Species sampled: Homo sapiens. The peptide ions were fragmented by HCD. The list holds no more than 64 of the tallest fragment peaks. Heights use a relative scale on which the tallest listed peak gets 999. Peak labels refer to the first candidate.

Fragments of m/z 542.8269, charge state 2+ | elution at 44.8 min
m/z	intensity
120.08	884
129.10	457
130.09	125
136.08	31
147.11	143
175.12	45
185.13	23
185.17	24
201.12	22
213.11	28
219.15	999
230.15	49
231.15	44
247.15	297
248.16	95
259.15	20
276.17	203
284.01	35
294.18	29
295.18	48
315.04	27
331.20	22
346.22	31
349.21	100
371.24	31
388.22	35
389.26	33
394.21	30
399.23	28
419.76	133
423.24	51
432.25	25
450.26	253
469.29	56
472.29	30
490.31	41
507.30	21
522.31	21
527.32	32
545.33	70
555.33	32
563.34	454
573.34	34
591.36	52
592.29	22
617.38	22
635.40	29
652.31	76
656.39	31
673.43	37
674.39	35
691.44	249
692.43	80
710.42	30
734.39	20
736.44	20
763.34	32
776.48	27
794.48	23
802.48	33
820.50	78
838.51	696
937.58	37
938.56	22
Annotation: 147.11 y1, 248.16 y2, 349.21 y3, 450.26 y4, 563.34 y5, 691.44 y6, 346.22 y6^2+, 838.51 y7, 419.76 y7^2+, 937.58 y8, 469.29 y8^2+, 247.15 b2, 394.21 b3, 522.31 b4, 736.44 b6, 129.10 y1-18, 130.09 y1-17, 230.15 y2-18, 331.20 y3-18, 432.25 y4-18, 545.33 y5-18, 673.43 y6-18, 820.50 y7-18, 617.38 b5-18, 219.15 a2, 276.17 int FK, 389.26 int FKI, 490.31 int FKIT, 120.08 imm(F)
Matches:
1) FVFKITTTK (very strong, 99%)
PTMs: none
Chemical formula: C53H85N11O13
Mass error: +5.9 ppm
Bond coverage: 8 of 8
From protein: Pleckstrin (PLEK, P08567)
Location: 67-75
Protein's organism: Homo sapiens